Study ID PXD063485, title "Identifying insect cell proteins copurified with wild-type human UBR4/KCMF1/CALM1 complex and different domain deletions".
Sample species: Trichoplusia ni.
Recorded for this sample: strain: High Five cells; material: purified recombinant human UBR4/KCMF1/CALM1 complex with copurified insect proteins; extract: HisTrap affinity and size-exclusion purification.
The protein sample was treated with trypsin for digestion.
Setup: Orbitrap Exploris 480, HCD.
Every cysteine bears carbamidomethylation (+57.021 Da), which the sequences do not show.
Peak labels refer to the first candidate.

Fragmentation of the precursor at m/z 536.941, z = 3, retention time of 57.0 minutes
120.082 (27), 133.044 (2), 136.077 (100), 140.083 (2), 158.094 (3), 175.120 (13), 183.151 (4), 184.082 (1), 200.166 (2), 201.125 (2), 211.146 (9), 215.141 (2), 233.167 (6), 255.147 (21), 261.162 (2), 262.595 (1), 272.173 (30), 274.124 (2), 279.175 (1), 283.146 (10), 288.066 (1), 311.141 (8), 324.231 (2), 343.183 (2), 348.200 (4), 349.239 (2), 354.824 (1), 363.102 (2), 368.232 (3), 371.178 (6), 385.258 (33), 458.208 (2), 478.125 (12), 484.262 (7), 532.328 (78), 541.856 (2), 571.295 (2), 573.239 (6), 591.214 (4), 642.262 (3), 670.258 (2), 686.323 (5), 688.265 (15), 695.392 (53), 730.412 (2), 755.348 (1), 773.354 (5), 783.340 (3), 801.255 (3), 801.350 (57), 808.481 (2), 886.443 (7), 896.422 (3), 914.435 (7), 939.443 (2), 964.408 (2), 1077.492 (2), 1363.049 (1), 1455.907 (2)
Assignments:
- 120.082: imm(F)
- 133.044: imm(C(cam))
- 136.077: imm(Y)
- 158.094: y1-NH3
- 175.120: y1
- 183.151: a2
- 211.146: b2
- 233.167: internal-FL-CO
- 255.147: y2-NH3
- 261.162: internal-FL
- 272.173: y2
- 274.124: internal-LC
- 283.146: internal-YF-CO
- 311.141: internal-YF
- 324.231: b3
- 348.200: y5++
- 363.102: internal-CSD
- 368.232: y3-NH3
- 371.178: internal-PLC
- 385.258: y3
- 458.208: internal-PLCS
- 478.125: internal-CSDD
- 484.262: b4
- 532.328: y4
- 571.295: b5
- 573.239: internal-PLCSD
- 686.323: b6
- 688.265: internal-PLCSDD
- 695.392: y5
- 773.354: a7
- 783.340: b7-H2O
- 801.350: b7
- 808.481: y6
- 886.443: a8
- 896.422: b8-H2O
- 914.435: b8
- 1077.492: b9
Assignment: LPLCSDDIYFLPR, 98%
Modified residues: only the fixed ones
Chemical formula: C74H113N17O21S
Calculated monoisotopic mass: 1607.8018 Da
Explained intensity: 93%
Protein's organism: Trichoplusia ni
Precursor neutral mass: 1607.801 Da